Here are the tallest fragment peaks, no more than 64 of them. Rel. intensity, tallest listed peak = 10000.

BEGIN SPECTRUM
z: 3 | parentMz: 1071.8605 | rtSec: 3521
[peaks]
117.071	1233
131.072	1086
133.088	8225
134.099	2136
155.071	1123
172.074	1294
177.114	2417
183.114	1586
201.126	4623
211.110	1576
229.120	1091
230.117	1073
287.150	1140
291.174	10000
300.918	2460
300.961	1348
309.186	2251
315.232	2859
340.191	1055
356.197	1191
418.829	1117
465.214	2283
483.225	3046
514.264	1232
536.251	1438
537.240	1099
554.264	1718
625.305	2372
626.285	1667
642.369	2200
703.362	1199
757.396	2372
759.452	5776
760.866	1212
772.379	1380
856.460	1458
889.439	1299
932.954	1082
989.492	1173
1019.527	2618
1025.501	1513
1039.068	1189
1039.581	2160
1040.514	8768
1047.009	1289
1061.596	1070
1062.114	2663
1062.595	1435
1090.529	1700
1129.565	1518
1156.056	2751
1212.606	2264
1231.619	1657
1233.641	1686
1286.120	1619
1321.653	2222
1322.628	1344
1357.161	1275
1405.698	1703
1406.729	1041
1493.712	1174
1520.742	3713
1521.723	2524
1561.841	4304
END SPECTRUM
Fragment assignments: 356.197 (y3 +HLS), 514.264 (y5 +GT), 642.369 (y6 +K), 757.396 (y7 +D), 856.460 (y8 +V), 1019.527 (y9 +Y), 1233.641 (y11 +TI), 1405.698 (y13 +GD), 703.362 (y13++), 1520.742 (y14 +N(deam)), 760.866 (y14++), 889.439 (y17++ +TGV), 932.954 (y18++ +S), 989.492 (y19++ +L), 1047.009 (y20++ +D), 1090.529 (y21++ +S), 1156.056 (y22++ +M), 1212.606 (y23++ +L), 1286.120 (y24++ +F), 1321.653 (y25++ +A), 1357.161 (y26++ +A), 229.120 (b2 +EV), 211.110 (b2-H2O), 483.225 (b5-H2O), 554.264 (b6-H2O), 625.305 (b7-H2O), 626.285 (b7-NH3), 772.379 (b8-H2O), 201.126 (a2)
Candidate sequences:
1) EVGNTAAFLMSDLSTGVN(deam)GDTIYVDKGTHLS (near certain, 99%)
Formula: C138H217N35O51S; Monoisotopic mass: 3212.5183 Da; Error: +12.9 ppm; Backbone bonds with an ion: 20 of 30; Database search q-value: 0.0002; Protein: Enoyl-[acyl-carrier-protein] reductase [NADH] (fabI, A0A2R7ZUC7); Residues: 222-252; Species: Carnobacterium divergens; Order not fixed by the main ion series: E1-V2, G3-T5, T15-V17, G19-D20, T21-I22, G27-T28, H29-S31

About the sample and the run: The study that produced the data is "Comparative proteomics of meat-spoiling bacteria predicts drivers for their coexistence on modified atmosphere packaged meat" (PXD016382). Digest: trypsin. Fragmentation by HCD; spectra measured on Q Exactive HF-X.